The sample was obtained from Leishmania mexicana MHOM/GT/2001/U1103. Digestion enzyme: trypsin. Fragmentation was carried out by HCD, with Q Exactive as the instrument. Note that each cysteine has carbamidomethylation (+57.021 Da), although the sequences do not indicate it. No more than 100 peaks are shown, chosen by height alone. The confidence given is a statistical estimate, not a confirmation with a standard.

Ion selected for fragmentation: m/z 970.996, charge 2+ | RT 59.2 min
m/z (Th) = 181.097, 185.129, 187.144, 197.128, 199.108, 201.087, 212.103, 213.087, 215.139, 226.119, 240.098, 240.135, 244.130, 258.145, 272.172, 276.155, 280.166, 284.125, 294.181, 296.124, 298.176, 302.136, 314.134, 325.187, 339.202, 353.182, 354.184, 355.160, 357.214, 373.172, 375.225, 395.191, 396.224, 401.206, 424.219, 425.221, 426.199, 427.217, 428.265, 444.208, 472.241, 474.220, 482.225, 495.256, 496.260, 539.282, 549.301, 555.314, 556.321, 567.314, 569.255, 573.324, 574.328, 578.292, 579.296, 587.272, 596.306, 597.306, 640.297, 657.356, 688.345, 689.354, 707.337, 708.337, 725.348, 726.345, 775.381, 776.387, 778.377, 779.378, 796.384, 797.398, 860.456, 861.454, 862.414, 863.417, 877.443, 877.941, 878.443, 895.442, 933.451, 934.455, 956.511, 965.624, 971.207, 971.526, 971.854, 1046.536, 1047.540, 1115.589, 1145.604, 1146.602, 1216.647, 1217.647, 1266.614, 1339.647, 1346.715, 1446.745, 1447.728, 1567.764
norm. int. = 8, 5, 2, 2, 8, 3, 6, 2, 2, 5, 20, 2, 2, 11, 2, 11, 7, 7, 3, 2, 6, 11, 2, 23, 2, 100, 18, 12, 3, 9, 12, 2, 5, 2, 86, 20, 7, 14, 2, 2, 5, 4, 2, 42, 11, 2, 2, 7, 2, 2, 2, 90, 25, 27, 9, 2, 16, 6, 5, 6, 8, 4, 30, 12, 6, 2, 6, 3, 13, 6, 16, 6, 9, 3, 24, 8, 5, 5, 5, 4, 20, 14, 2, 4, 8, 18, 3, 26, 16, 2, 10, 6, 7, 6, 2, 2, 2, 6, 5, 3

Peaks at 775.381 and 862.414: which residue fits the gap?
For a gap of 87.033, the match is serine (S), with residue mass 87.032.

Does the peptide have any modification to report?
Yes. To report: cyclisation to pyroglutamate on the N-terminus.

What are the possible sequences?
[Gln->pyro-Glu]-QQLAATEAVIASSDPTVEK
How sure: near certain, 99%
Runners-up: none found

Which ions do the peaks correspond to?
mz,ion
276.155,y2
375.225,y3
573.324,y5
688.345,y6
775.381,y7
862.414,y8
933.451,y9
1046.536,y10
1145.604,y11
1216.647,y12
240.098,b2
353.182,b3
424.219,b4
495.256,b5
596.306,b6
725.348,b7
796.384,b8
258.145,y2-H2O
357.214,y3-H2O
555.314,y5-H2O
578.292,b6-H2O
707.337,b7-H2O
778.377,b8-H2O
877.443,b9-H2O
212.103,a2
325.187,a3
396.224,a4
181.097,internal PT-H2O
185.129,internal LA
199.108,internal PT
201.087,internal EA
213.087,internal DP
226.119,internal AAT-H2O
244.130,internal AAT
280.166,internal PTV-H2O
284.125,internal ATE-H2O
296.124,internal DPT-H2O
298.176,internal PTV
302.136,internal ATE
314.134,internal DPT
373.172,internal AATE
401.206,internal TEAV
427.217,internal PTVE
354.184,b3 iso1
425.221,b4 iso1
496.260,b5 iso1
556.321,y5-H2O iso1
574.328,y5 iso1
579.296,b6-H2O iso1
597.306,b6 iso1
689.354,y6 iso1
708.337,b7-H2O iso1
726.345,b7 iso1
776.387,y7 iso1
779.378,b8-H2O iso1
863.417,y8 iso1
878.443,b9-H2O iso1
934.455,y9 iso1
1047.540,y10 iso1
1146.602,y11 iso1
1217.647,y12 iso1

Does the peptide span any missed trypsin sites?
None present.

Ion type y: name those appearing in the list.
y2, y3, y5, y6, y7, y8, y9, y10, y11 and y12.

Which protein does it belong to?
Uncharacterized protein (LMXM_22_0730, E9AVQ7), residues 164 to 182.